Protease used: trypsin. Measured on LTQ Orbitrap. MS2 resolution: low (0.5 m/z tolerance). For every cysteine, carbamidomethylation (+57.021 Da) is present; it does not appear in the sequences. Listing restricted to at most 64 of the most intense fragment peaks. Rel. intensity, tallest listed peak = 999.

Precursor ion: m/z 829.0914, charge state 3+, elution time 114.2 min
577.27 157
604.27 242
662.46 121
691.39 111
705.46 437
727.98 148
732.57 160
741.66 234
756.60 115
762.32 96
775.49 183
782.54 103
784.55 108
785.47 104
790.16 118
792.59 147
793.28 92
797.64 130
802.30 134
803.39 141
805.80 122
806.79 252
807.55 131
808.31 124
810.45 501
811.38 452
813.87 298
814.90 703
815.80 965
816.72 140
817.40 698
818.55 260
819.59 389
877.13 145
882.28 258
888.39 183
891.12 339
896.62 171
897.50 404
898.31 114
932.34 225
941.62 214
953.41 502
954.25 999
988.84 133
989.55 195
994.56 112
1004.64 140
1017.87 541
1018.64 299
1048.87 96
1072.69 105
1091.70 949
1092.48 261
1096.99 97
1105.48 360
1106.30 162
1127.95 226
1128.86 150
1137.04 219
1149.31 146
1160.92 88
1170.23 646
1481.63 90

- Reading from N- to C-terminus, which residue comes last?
  Lysine, K.

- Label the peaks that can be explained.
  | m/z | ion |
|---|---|
| 604.27 | y5 |
| 705.46 | y6 +T |
| 1004.64 | y8 +WI |
| 792.59 | y13^2 |
| 1072.69 | y19^2 |
| 1137.04 | y20^2 +E |
| 1481.63 | b14 |
| 741.66 | b14^2 |
| 891.12 | b16^2 +WI |
| 941.62 | b17^2 +T |
| 1170.23 | b21^2 |
| 732.57 | b14-18^2 |
| 1105.48 | y9 or b20^2 |

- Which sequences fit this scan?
  VIETSSNNGHDLLTWITTNLEK
Chance of being right: 0.99